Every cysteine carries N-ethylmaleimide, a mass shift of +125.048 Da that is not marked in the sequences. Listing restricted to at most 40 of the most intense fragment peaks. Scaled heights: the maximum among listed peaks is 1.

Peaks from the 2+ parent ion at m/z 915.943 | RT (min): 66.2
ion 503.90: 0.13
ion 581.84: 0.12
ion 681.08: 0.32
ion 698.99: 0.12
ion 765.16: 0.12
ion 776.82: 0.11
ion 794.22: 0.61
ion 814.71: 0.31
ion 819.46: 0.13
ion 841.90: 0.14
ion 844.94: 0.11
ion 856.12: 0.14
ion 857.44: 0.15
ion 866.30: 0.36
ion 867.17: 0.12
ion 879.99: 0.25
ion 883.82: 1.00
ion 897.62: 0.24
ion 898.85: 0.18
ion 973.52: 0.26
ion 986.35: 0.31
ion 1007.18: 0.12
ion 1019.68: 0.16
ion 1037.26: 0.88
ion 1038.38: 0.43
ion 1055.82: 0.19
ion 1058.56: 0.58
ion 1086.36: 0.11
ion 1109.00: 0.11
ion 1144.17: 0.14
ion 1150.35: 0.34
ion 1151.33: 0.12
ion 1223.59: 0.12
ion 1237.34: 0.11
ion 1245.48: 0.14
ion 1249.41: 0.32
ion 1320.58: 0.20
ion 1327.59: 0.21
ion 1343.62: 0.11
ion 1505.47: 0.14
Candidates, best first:
  VPEGQAVLPM[Oxidation]TGMPEMK - toss-up
  VPEGQAVLPMTGM[Oxidation]PEMK - long shot
Observed mass: 1829.871 Da
Assignments (best match): 503.90: y4, 681.08: b7, 794.22: b8, 857.44: y16-H2O(2+), 866.30: y16(2+), 1037.26: y9, 1150.35: y10, 1151.33: y10+i, 1249.41: y11, 1320.58: y12, 1327.59: b13, 1505.47: y14

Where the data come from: Digested with trypsin. Spectra were recorded on Orbitrap Fusion Lumos using CID fragmentation. MS2 resolution: low (0.5 m/z tolerance).